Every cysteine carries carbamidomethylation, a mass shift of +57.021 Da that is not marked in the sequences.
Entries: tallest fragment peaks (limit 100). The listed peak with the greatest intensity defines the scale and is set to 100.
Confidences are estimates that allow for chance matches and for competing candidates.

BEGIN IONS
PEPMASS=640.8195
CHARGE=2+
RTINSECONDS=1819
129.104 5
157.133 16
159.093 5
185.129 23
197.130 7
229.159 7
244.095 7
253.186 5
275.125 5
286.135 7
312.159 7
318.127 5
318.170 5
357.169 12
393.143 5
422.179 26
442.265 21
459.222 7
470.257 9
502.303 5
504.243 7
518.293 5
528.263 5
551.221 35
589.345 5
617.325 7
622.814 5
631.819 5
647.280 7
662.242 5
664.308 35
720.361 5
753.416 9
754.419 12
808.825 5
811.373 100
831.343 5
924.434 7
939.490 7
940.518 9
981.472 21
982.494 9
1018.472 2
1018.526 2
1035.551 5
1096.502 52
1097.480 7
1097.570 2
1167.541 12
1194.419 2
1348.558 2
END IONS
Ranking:
#1 LADGLFLESCR: 0.99
Modified residues: only the fixed ones | Formula: C55H89N15O18S | Calculated monoisotopic mass: 1279.6231 Da | Share of listed intensity explained: 63% | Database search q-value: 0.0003 | Measured neutral mass: 1279.624 Da
Assignments: 157.133 = a(2) | 185.129 = b(2) | 422.179 = y(3) | 442.265 = a(5) | 470.257 = b(5) | 551.221 = y(4) | 617.325 = b(6) | 647.280 = y(5)-NH3 | 664.308 = y(5) | 811.373 = y(6) | 981.472 = y(8) | 1096.502 = y(9) | 1167.541 = y(10)

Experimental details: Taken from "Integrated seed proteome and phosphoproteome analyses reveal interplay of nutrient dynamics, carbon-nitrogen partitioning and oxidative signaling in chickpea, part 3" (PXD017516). The sample was sourced from Cicer arietinum. Phosphoproteome study of chickpea seeds across three sequential developmental phases (nutrient synthesis, accumulation and utilization), spanning the photoheterotrophic developing seed to mature and germinating seeds. TiO2-enriched phosphopeptides from each phase were analysed in triplicate. The proteins underwent trypsin digestion. MS instrument: TripleTOF 6600.